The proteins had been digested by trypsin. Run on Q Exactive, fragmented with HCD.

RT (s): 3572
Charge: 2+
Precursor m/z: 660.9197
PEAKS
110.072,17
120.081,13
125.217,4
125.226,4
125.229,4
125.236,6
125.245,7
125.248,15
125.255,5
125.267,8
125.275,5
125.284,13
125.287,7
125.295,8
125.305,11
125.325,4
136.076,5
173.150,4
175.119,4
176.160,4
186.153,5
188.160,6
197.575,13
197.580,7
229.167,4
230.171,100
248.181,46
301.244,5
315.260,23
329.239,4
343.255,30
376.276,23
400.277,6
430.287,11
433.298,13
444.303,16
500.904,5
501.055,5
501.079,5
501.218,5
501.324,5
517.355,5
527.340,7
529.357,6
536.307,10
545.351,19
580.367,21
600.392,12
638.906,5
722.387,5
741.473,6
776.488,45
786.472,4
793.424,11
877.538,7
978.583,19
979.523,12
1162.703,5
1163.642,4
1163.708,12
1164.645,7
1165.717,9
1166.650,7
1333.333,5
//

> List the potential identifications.
(tmt)-ITTPVFGK(tmt)
Conf.: 99%

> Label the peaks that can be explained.
- y1, 376.276
- y2, 433.298
- y3, 580.367
- y5, 776.488
- y6, 877.538
- y7, 978.583
- b1, 343.255
- b2, 444.303
- b3, 545.351
- b5, 741.473
- b3-H2O, 527.340
- a1, 315.260
- a3, 517.355
- Imm-F, 120.081
- cleaved tag, 230.171
Probably co-isolated: (tmt)-ISVAWC(cam)K(tmt), charge 2, m/z 661.39; its peaks: b2 430.287, b3 529.357, y2 536.307, b4 600.392, y3 722.387, b5 786.472, y4 793.424, y6 979.523